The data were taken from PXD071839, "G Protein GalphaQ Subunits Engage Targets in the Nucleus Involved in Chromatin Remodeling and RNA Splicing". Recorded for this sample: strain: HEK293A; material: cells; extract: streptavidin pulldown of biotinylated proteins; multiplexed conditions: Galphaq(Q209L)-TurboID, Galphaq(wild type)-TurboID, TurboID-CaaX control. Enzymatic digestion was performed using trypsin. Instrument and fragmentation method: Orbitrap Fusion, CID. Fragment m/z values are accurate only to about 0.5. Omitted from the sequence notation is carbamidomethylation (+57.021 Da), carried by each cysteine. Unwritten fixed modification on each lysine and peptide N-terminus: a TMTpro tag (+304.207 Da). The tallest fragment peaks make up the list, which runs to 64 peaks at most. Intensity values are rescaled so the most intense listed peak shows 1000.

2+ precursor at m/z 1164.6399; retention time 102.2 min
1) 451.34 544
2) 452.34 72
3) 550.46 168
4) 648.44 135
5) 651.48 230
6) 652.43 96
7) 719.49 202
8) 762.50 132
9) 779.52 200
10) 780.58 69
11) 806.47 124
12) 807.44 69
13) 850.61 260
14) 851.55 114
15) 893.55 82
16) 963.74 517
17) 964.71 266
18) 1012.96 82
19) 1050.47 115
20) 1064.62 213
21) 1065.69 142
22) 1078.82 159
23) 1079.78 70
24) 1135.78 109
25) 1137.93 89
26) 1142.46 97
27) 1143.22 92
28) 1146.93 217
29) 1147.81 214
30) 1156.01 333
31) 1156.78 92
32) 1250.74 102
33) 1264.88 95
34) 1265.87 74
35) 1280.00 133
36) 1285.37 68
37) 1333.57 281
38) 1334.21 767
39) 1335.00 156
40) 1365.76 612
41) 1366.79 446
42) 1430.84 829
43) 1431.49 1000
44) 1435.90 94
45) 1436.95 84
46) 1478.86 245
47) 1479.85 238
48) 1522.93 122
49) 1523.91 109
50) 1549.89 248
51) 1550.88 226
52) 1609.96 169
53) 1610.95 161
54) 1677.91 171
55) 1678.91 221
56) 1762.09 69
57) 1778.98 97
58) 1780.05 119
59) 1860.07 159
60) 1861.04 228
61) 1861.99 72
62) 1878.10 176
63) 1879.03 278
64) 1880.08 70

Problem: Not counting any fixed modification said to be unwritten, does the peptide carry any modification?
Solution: No, nothing to report.

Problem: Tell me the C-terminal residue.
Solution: K = lysine.

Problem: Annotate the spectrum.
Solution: 1365.76 (b12+), 451.34 (y1+), 963.74 (y6+), 1366.79 (b12+ 13C), 1156.01 (prec-H2O++), 964.71 (y6+ 13C), 850.61 (y5+), 1549.89 (b14+), 1478.86 (b13+), 1479.85 (b13+ 13C), 651.48 (y3+), 1861.04 (b17-NH3+), 1550.88 (b14+ 13C), 1678.91 (b15+ 13C), 1064.62 (b9+), 719.49 (b5+), 779.52 (y4+), 1878.10 (b17+), 1677.91 (b15+), 1609.96 (y13+), 550.46 (y2+), 1610.95 (y13+ 13C), 1078.82 (y7+), 1860.07 (b17-H2O+), 1065.69 (b9+ 13C), 648.44 (b4+), 806.47 (b6+), 1522.93 (y12+), 1780.05 (b16+ 13C), 851.55 (y5+ 13C), 1523.91 (y12+ 13C), 1250.74 (b11+), 1778.98 (b16+), 652.43 (y3+ 13C), 1264.88 (y9+), 1435.90 (y11+), 1436.95 (y11+ 13C), 893.55 (b7+), 1265.87 (y9+ 13C), 452.34 (y1+ 13C), 1861.99 (b17-NH3+ 13C), 1079.78 (y7+ 13C), 1762.09 (b16-NH3+), 807.44 (b6+ 13C), 780.58 (y4+ 13C)

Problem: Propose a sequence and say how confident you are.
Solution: GQGTASSGNVSDLAQTVK 99%

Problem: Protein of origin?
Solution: Adenylate cyclase type 9 (ADCY9, O60503), residues 605 to 622.

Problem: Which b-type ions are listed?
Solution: b4, b5, b6, b7, b9, b11, b12, b13, b14, b15, b16 and b17.

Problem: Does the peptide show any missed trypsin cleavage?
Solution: Zero missed sites.

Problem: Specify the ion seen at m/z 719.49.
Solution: The ion at m/z 719.49 is b5+, corresponding to the first 5 residues (GQGTA), charge 1+.